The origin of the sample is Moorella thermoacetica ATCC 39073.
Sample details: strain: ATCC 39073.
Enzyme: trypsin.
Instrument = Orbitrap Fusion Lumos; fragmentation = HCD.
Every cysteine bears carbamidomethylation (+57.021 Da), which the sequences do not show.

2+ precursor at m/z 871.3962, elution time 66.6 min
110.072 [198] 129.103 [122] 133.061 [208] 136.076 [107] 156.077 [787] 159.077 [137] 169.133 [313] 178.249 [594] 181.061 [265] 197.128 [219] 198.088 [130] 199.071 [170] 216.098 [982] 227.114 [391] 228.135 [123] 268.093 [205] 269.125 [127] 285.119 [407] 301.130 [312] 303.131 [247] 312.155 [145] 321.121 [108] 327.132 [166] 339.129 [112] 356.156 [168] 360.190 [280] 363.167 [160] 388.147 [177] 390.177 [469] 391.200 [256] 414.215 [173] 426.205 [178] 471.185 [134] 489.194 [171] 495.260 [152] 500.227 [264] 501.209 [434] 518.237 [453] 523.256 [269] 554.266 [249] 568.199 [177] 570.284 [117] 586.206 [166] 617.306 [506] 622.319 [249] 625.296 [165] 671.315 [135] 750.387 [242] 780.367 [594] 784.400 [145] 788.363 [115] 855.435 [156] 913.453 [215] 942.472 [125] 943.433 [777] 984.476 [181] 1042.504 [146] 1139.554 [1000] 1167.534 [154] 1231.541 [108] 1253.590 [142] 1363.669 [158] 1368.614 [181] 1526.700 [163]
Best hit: SQSADNPVYYVQYAH (confidence 0.99)
Modifications: none; Calculated mass: 1740.7744 Da; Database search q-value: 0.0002; Cleavage: one end was not made by the enzyme
Interpreted peaks: 156.08 -> y1, 227.11 -> y2, 390.18 -> y3, 518.24 -> y4, 617.31 -> y5, 780.37 -> y6, 943.43 -> y7, 1042.50 -> y8, 1139.55 -> y9, 570.28 -> y9²⁺, 1253.59 -> y10, 1368.61 -> y11, 1526.70 -> y13, 216.10 -> b2, 303.13 -> b3, 489.19 -> b5, 500.23 -> y4-H2O, 501.21 -> y4-NH3, 198.09 -> b2-H2O, 199.07 -> b2-NH3, 285.12 -> b3-H2O, 356.16 -> b4-H2O, 471.19 -> b5-H2O, 586.21 -> b6-NH3, 159.08 -> internal-SA, 169.13 -> internal-PV-CO, 197.13 -> internal-PV, 228.14 -> internal-VQ, 327.13 -> internal-YY, 360.19 -> internal-PVY, 363.17 -> internal-QYA, 388.15 -> internal-SADN, 391.20 -> internal-YVQ, 426.21 -> internal-VYY, 523.26 -> internal-PVYY, 554.27 -> internal-YYVQ, 750.39 -> internal-PVYYVQ, 110.07 -> Imm-H, 136.08 -> Imm-Y